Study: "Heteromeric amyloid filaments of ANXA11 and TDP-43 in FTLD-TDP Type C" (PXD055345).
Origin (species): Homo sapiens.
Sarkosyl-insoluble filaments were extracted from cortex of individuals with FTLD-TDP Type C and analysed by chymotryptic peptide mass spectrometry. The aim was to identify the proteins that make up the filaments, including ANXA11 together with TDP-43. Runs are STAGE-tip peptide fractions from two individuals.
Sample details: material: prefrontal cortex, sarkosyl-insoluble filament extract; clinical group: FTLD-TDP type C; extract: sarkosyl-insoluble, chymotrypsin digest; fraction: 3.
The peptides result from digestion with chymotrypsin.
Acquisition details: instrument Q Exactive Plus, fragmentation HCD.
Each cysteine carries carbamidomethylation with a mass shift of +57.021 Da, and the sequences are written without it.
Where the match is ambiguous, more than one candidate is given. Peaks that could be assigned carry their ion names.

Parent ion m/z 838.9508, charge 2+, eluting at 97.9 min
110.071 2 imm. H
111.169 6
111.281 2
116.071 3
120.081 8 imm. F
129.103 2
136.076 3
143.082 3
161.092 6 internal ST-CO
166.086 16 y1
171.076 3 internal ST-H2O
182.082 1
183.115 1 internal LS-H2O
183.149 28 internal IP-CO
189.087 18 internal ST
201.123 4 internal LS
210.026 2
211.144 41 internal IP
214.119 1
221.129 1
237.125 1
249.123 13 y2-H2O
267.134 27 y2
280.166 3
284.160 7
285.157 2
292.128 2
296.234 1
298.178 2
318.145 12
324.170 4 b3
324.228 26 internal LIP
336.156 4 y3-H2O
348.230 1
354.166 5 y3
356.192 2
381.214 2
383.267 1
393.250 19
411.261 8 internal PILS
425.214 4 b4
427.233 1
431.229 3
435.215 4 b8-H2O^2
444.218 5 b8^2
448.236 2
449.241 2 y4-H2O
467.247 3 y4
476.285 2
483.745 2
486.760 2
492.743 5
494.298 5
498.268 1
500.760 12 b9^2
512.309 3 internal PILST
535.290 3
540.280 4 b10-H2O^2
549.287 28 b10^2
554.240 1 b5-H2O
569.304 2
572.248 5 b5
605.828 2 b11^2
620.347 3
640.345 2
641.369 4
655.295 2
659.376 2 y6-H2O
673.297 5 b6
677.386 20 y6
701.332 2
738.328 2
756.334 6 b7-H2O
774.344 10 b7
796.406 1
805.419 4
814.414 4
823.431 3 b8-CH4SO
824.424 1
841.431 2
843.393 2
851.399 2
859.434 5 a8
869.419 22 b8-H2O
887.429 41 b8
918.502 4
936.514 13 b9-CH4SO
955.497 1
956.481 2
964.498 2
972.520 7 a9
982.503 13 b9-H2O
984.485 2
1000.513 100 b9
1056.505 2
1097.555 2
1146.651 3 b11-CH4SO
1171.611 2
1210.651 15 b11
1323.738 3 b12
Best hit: SVHTM[Oxidation]TTLIPILSTF
Posterior probability: 99%
Chemical formula: C76H125N17O23S
Theoretical neutral mass: 1675.8855 Da
Share of listed intensity explained: 78%
Protein's organism: Homo sapiens
Observed mass: 1675.887 Da